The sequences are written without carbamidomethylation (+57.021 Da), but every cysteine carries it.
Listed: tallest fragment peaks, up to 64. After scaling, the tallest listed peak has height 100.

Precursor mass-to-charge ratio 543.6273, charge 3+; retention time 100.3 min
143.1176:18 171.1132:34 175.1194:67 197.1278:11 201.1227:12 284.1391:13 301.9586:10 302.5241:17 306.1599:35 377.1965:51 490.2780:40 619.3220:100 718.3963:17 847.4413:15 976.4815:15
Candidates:
1. VALLNAAEEVELAMR [high]
Molecular formula: C70H121N19O23S
Mass error: -0.2 ppm
Matched intensity: 86%
Backbone bonds with an ion: 9 of 14
Peak assignments:
- y5+, 619.3220
- y1+, 175.1194
- y3+, 377.1965
- y4+, 490.2780
- y2+, 306.1599
- b2+, 171.1132
- a2+, 143.1176
- y6+, 718.3963
- y7+, 847.4413
- y8+, 976.4815

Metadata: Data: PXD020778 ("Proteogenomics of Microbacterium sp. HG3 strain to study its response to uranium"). The sample derives from Microbacterium sp. Recorded for this sample: strain: HG3. Protease used: trypsin. The mass spectrometer used for acquisition was Q Exactive HF.